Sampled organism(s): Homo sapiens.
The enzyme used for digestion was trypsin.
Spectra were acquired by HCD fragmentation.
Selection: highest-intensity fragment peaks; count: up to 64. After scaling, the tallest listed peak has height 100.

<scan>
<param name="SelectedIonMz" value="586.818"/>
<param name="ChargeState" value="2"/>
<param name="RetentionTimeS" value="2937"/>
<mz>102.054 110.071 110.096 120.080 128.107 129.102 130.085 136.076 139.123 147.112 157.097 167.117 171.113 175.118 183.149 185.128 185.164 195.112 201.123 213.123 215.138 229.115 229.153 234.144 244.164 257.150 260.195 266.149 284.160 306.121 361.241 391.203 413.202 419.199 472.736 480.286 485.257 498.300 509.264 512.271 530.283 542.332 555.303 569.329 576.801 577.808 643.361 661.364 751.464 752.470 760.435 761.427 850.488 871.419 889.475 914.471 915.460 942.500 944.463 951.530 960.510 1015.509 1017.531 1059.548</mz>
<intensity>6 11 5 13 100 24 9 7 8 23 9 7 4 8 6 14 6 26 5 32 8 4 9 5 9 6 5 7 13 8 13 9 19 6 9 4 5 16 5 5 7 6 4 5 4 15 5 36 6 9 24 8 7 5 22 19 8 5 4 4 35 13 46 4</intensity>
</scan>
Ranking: {"[+42.0106]-LGAEVYHTLK": "99%"}
PTMs: acetylation on the N-terminus
Molecular formula: C54H85N13O16
Theoretical neutral mass: 1171.6237 Da
Backbone bonds with an ion: 9 of 9
Source protein: Gamma-enolase (ENO2, P09104)
Taxon: Homo sapiens
Measured neutral mass: 1171.621 Da
Order taken from the database: none
Interpreted peaks: {"y1": 147.11, "y2": 260.20, "y3": 361.24, "y4": 498.30, "y5": 661.36, "y6": 760.44, "y7": 889.48, "y8": 960.51, "y9": 1017.53, "y9++": 509.26, "b2": 213.12, "b3": 284.16, "b4": 413.20, "b5": 512.27, "y1-H2O": 129.10, "y1-NH3": 130.09, "y4-H2O": 480.29, "y5-H2O": 643.36, "y8-H2O": 942.50, "b2-H2O": 195.11, "b3-H2O": 266.15, "a1": 128.11, "a2": 185.13, "precursor-H2O++": 577.81, "int. TL": 215.14, "immonium E": 102.05, "immonium H": 110.07, "immonium Y": 136.08}